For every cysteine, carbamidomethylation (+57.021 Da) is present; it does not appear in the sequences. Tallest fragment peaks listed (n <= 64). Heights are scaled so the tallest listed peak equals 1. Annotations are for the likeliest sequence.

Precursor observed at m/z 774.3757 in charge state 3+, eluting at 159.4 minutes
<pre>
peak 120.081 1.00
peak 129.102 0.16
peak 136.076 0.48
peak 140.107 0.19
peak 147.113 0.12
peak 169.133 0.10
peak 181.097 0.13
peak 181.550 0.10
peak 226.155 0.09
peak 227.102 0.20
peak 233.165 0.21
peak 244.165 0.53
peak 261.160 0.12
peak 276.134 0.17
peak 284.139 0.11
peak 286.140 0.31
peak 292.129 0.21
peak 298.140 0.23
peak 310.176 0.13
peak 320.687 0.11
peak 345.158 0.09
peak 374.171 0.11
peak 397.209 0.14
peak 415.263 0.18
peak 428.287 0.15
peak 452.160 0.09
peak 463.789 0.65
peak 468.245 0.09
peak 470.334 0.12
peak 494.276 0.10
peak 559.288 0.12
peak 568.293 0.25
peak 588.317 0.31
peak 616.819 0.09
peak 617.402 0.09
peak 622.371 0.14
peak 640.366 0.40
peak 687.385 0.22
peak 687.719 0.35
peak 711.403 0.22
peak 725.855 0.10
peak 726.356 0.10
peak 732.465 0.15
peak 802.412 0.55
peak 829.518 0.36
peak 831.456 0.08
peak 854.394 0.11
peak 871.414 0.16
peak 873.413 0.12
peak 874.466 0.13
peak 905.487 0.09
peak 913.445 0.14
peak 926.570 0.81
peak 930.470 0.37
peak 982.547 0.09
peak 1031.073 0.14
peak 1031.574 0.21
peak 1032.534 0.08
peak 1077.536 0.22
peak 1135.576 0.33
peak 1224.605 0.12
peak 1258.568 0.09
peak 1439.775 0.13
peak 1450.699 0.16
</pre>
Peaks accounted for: 147.113 (y1 +K), 244.165 (y2 +P), 428.287 (y3 +K(+56.03)), 588.317 (y4 +C), 687.385 (y5 +V), 802.412 (y6 +D), 930.470 (y7 +Q), 1077.536 (y8 +F), 1224.605 (y9 +F), 1450.699 (y11 +PE), 725.855 (y11++), 286.140 (b3 +DGL), 871.414 (b8), 129.102 (y1-H2O), 226.155 (y2-H2O), 913.445 (y7-NH3), 854.394 (b8-NH3), 374.171 (internal-PEF), 120.081 (F immonium), 726.356 (y11++ M+1)
Peptide: DGLLENQTPEFFQDVCK(+56.03)PK (very likely)
Modifications: propionylation on K17
Error: +0.3 ppm
Bonds covered: 11 of 18
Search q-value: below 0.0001
Species: Homo sapiens
Order taken from the database: D1-L3, L4-T8, P9-E10

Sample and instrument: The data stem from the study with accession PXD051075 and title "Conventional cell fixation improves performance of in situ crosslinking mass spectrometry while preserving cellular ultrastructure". The study's record names Escherichia coli and Homo sapiens. Digestion protease: trypsin. Spectra from Orbitrap Eclipse, fragmentation method HCD.